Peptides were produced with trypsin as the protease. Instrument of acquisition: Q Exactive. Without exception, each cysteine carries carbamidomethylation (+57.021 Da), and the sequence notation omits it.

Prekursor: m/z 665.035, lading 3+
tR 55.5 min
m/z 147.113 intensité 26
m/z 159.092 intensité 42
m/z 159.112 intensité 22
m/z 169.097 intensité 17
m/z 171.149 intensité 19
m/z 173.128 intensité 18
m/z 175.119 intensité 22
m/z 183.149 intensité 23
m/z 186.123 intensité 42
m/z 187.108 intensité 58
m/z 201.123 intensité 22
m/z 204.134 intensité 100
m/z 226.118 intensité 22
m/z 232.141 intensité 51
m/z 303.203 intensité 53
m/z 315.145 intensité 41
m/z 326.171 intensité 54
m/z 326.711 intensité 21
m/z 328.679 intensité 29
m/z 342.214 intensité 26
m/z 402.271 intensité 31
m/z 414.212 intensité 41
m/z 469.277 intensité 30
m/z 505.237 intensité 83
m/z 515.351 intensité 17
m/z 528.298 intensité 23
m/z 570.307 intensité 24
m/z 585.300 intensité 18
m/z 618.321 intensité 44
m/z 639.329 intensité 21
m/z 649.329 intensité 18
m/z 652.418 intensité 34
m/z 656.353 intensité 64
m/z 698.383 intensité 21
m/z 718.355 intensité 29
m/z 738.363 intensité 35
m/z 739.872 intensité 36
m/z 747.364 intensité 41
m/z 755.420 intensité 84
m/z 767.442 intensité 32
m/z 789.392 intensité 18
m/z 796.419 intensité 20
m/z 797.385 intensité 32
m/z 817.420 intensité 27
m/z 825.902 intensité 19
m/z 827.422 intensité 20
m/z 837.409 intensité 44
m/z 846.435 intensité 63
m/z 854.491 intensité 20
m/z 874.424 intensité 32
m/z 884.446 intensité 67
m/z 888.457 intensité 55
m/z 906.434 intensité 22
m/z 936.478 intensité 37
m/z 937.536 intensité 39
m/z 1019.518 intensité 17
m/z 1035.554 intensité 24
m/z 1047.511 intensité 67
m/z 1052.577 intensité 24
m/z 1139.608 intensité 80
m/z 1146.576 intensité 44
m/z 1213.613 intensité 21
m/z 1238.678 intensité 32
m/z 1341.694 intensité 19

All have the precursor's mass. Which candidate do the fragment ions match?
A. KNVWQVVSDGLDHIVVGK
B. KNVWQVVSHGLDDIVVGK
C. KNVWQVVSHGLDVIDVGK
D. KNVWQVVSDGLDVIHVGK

Choice A, KNVWQVVSDGLDHIVVGK. The counts of b and y ions that match are 22 for A, 17 for B, 13 for C and 19 for D.

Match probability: 0.99
Fragment annotation: 147.11 y1, 204.13 y2, 303.20 y3, 402.27 y4, 515.35 y5, 652.42 y6, 326.71 y6^2+, 767.44 y7, 469.28 y9^2+, 1052.58 y10, 1139.61 y11, 570.31 y11^2+, 1238.68 y12, 342.21 b3, 528.30 b4, 656.35 b5, 328.68 b5^2+, 755.42 b6, 854.49 b7, 1341.69 b12, 739.87 b13^2+, 796.42 b14^2+, 186.12 y2-H2O, 187.11 y2-NH3, 1035.55 y10-NH3, 226.12 b2-NH3, 639.33 b5-NH3, 315.15 int. WQ, 414.21 int. VWQ, 159.09 imm(W)